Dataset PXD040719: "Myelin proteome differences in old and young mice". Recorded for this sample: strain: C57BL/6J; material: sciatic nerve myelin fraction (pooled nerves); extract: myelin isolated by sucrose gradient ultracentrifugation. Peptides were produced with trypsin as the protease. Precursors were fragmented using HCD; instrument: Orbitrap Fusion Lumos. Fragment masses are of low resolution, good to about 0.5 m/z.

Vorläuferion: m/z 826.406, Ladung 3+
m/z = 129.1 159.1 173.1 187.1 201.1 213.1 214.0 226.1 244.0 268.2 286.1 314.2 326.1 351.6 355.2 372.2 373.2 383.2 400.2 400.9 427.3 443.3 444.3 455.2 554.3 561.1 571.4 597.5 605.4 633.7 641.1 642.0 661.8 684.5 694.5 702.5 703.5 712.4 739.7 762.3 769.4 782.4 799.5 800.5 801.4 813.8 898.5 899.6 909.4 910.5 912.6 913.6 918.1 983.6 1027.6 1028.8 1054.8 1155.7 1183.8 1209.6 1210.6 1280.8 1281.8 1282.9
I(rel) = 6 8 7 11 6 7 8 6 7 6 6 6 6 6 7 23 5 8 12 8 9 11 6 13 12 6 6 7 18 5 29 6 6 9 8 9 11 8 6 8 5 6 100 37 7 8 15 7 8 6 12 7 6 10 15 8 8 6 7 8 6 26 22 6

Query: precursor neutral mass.
The value is 2476.196 Da, the product of (m/z − 1.00728) and 3.

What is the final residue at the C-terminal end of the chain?
R, arginine.

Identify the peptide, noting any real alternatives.
VNCSDNEFTQALTAAIPPESLTR, probability 99%

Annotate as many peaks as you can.
605.4  y_5
702.5  y_6
799.5  y_7
400.2  y_7^2
912.6  y_8
983.6  y_9
1054.8  y_10
1155.7  y_11
159.1  b_3^2
762.3  b_7
909.4  b_8
455.2  b_8^2
1209.6  b_11
712.4  b_13^2
684.5  y_6-H2O
703.5  b_13-H2O^2
800.5  y_7 13C
910.5  b_8 13C
913.6  y_8 13C
1210.6  b_11 13C

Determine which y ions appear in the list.
y5, y6, y7, y8, y9, y10 and y11.

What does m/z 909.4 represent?
It is b_8 at m/z 909.4: the first 8 residues (VNCSDNEF), charge 1+.